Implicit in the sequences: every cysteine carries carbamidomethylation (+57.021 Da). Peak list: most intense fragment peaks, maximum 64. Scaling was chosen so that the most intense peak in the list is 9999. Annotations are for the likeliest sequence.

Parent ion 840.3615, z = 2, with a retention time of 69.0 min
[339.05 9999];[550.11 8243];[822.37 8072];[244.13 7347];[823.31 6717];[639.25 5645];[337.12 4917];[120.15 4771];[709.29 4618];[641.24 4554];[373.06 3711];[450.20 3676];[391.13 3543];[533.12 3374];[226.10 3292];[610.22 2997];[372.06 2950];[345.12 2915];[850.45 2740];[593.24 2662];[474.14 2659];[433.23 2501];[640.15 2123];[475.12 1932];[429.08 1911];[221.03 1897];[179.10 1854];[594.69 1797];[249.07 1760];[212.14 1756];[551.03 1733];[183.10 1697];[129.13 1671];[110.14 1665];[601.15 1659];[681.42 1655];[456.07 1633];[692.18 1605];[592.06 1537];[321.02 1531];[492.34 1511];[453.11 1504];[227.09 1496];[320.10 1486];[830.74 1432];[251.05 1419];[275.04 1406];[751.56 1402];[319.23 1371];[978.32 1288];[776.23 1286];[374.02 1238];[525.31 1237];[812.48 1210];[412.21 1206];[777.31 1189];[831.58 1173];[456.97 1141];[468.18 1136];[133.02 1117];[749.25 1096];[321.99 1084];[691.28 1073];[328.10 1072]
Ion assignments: 120.15 (F immonium), 179.10 (y1), 226.10 (b2-H2O), 244.13 (b2), 321.02 (y2-H2O), 339.05 (y2), 373.06 (b3-H2O), 391.13 (b3), 453.11 (y3), 474.14 (b4-H2O), 533.12 (y4-NH3), 550.11 (y4), 551.03 (y4 M+1), 812.48 (b7-H2O), 978.32 (y8)
Top hit: ENFTPLKEGNPNCC 0.99
Chemical formula: C69H106N20O25S2
Protein match: Hyaluronan mediated motility receptor (Hmmr, Q00547)
Position in protein: 781-794
Organism: Mus musculus

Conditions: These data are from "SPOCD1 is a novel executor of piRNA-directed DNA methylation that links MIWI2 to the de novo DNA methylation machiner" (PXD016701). The sample was prepared from Mus musculus. Experimental condition: material: foetal testis; time: embryonic day 16.5; genotype: Spocd1 HA-tagged (Spocd1HA/+); treatment: benzonase; extract: anti-HA immunoprecipitation. Protein digestion was performed with trypsin. Instrument and fragmentation method: Orbitrap Fusion Lumos, HCD. MS2 resolution: low (0.5 m/z tolerance).